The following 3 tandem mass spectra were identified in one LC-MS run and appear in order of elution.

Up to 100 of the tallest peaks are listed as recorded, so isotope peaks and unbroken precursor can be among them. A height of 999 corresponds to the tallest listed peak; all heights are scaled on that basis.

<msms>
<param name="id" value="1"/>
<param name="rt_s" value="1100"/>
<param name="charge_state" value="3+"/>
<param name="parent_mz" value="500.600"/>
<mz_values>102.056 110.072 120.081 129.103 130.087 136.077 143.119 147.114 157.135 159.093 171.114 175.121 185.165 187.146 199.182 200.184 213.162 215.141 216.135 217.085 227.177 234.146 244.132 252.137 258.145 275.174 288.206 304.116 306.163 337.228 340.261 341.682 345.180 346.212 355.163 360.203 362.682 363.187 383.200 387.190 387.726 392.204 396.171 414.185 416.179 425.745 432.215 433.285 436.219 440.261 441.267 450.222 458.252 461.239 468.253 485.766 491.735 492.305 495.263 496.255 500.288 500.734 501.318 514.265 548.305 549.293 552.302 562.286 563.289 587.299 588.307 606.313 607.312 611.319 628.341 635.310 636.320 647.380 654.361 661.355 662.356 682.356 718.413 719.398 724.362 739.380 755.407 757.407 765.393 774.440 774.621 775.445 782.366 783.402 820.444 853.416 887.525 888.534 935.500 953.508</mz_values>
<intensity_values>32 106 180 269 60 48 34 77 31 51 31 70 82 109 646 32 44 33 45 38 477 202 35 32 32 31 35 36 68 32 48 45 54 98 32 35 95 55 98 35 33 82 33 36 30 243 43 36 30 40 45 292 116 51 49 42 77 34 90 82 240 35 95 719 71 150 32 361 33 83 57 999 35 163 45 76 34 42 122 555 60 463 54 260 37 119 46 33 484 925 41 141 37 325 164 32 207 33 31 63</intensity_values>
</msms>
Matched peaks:
m/z 147.114: y1
m/z 433.285: y4
m/z 548.305: y5
m/z 647.380: y6
m/z 718.413: y7
m/z 244.132: b2
m/z 635.310: b5
m/z 782.366: b6
m/z 853.416: b7
m/z 129.103: y1-H2O
m/z 130.087: y1-NH3
m/z 216.135: a2
m/z 607.312: a5
m/z 120.081: imm F
m/z 136.077: imm Y
What it could be:
1) KDDLYFAVDSAKK (fairly confident)
Protein: DUF2806 domain-containing protein (C3Y92_07315, A0A4P6HPG6) | Stretches of unproven order: K1-D2, D3-Y5, S10-K12
Likely also present: ERIDPATLGVSESK (3+), giving y2 234.146, y4 450.222, b4 514.265, y5 549.293, y6 606.313, b5 611.319, b6 682.356, y7 719.398, b7 783.402, y8 820.444, b9 953.508

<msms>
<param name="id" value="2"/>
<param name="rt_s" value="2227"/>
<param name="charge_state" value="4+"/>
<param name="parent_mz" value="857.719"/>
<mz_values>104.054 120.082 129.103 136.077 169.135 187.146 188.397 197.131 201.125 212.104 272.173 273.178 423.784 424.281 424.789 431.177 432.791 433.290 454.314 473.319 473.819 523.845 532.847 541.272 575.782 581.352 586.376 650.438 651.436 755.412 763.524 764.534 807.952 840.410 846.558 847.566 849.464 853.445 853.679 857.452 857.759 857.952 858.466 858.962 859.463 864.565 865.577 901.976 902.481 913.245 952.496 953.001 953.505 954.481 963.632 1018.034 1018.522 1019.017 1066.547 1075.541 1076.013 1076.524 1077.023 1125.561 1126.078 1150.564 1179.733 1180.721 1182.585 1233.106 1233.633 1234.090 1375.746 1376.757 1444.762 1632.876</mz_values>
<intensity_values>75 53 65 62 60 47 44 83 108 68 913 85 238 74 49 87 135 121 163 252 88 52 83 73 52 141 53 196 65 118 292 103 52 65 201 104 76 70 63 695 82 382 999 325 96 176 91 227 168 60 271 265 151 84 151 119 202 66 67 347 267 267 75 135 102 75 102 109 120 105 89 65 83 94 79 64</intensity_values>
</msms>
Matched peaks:
m/z 272.173: y2
m/z 541.272: y5
m/z 755.412: y7
m/z 1375.746: y13
m/z 901.976: y18^2+
m/z 952.496: y19^2+
m/z 1018.034: y20^2+
m/z 1075.541: y21^2+
m/z 1182.585: y23^2+
m/z 1233.106: y24^2+
m/z 454.314: b4
m/z 650.438: b6
m/z 763.524: b7
m/z 864.565: b8
m/z 432.791: b8^2+
m/z 963.632: b9
m/z 532.847: b10^2+
m/z 1179.733: b11
m/z 849.464: y17-H2O^2+
m/z 1066.547: y21-H2O^2+
m/z 846.558: b8-H2O
m/z 423.784: b8-H2O^2+
m/z 473.319: b9-H2O^2+
m/z 523.845: b10-H2O^2+
m/z 581.352: b11-H2O^2+
m/z 1376.757: b13-NH3
m/z 1018.522: b20-NH3^2+
m/z 853.445: parent-NH3^4+
m/z 169.135: internal PV-CO
m/z 197.131: internal PV
m/z 201.125: internal TV
m/z 431.177: internal TDVD
m/z 104.054: imm M
m/z 273.178: y2 isotope
m/z 433.290: b8^2+ isotope
m/z 473.819: b9-H2O^2+ isotope
m/z 651.436: b6 isotope
m/z 764.534: b7 isotope
m/z 847.566: b8-H2O isotope
m/z 902.481: y18^2+ isotope
m/z 953.001: y19^2+ isotope
m/z 953.505: y19^2+ 2nd isotope
m/z 1019.017: b20-NH3^2+ isotope
What it could be:
1) LRAIPVLTVTDVDMTSPATAGAHELITLGPDPR (fairly confident)
Protein: Pyruvate carboxylase (C3Y92_12890, A0A4P6HN69) | Stretches of unproven order: L1-I4, P5-V6, S16-A20, G21-I26, T27-L28, G29-D31, P32-R33

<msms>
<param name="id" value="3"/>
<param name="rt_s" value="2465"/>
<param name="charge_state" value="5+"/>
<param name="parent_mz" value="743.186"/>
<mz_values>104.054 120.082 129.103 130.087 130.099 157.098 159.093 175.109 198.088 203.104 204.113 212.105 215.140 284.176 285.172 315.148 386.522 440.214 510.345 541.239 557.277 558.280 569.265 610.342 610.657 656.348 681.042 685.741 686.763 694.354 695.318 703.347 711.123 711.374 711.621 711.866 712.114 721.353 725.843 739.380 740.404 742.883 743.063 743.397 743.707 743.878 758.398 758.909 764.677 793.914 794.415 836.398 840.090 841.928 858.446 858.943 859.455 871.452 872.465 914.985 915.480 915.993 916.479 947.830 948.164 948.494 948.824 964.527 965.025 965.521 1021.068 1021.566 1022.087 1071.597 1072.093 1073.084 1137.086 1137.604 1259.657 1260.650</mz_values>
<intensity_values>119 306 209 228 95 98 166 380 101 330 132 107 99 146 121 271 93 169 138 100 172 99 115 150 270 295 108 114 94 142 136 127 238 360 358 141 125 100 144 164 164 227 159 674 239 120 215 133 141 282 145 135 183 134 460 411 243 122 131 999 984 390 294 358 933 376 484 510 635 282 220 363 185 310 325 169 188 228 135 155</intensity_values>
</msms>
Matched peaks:
m/z 284.176: y2
m/z 510.345: y4
m/z 758.398: y12^2+
m/z 793.914: y13^2+
m/z 858.446: y14^2+
m/z 914.985: y15^2+
m/z 964.527: y16^2+
m/z 1021.068: y17^2+
m/z 681.042: y17^3+
m/z 1071.597: y18^2+
m/z 947.830: y25^3+
m/z 315.148: b2
m/z 557.277: b4
m/z 656.348: b5
m/z 871.452: b7
m/z 129.103: y1-H2O
m/z 130.087: y1-NH3
m/z 1021.566: y8-H2O
m/z 739.380: b6-H2O
m/z 212.105: internal NP
m/z 215.140: internal TL
m/z 569.265: internal PGGIDE
m/z 104.054: imm M
m/z 120.082: imm F
m/z 159.093: imm W
m/z 558.280: b4 isotope
m/z 794.415: y13^2+ isotope
m/z 858.943: y14^2+ isotope
m/z 915.480: y15^2+ isotope
m/z 948.164: y25^3+ isotope
m/z 948.494: y25^3+ 2nd isotope
m/z 948.824: y25^3+ 3rd isotope
m/z 965.025: y16^2+ isotope
m/z 965.521: y16^2+ 2nd isotope
m/z 1072.093: y18^2+ isotope
What it could be:
1) WQIEVTNPGGIDEMTLVIEASNFKREEDLLHK (fairly confident)
Protein: Phenylacetate--CoA ligase family protein (C3Y92_07680, A0A4P6HKR7) | Stretches of unproven order: W1-Q2, I3-E4, T6-N7, P8-M14, S21-D28, H31-K32

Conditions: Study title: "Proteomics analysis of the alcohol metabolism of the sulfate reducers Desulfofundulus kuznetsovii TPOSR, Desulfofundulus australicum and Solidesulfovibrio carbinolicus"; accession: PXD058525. Label-free proteomics of sulfate-reducing bacteria grown on different alcohols as electron donors, with lactate as a non-alcohol control, to identify the alcohol dehydrogenases and aldehyde oxidoreductases used. Desulfofundulus kuznetsovii TPOSR was grown on methanol, ethanol, propanediols, butanol, pentanol and heptanol, with and without cobalt and vitamin B12. Desulfofundulus australicum and Solidesulfovibrio carbinolicus were grown on methanol, ethanol and lactate, in biological triplicates. Proteolysis was carried out with trypsin. Mass spectrometer: Orbitrap Exploris 480. Fragmentation method: HCD.